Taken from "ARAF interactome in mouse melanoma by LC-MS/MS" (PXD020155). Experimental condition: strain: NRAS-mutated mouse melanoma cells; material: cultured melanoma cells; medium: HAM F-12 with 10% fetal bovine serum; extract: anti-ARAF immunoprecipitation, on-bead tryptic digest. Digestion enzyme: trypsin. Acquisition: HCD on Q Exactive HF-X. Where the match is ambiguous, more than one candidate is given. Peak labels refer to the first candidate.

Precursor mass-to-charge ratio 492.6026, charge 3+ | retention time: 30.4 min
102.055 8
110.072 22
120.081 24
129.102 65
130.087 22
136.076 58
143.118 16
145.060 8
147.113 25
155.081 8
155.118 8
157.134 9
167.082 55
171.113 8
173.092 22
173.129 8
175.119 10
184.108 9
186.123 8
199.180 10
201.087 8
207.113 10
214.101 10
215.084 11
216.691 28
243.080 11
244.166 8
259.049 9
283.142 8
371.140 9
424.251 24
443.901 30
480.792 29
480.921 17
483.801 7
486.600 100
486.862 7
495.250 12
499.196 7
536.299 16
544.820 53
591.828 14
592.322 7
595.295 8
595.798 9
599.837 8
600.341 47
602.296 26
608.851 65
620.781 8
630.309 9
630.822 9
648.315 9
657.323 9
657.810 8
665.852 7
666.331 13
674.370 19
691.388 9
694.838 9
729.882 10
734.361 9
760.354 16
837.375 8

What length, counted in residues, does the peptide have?
The peptide has 12 residues.

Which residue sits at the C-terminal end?
Lysine, K.

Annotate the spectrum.
486.600  p-18^3
129.102  y1-18
608.851  y10^2
544.820  y9^2
600.341  y10-17^2
480.792  y8^2
147.113  y1
424.251  y7^2
130.087  y1-17
674.370  y11^2
243.080  b2-17
691.388  y6
371.140  b3-17
186.123  y2-18
499.196  b4-17
665.852  y11-17^2

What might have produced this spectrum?
QMQQIRMSLRGK
Confidence: 99%
Not ruled out: none found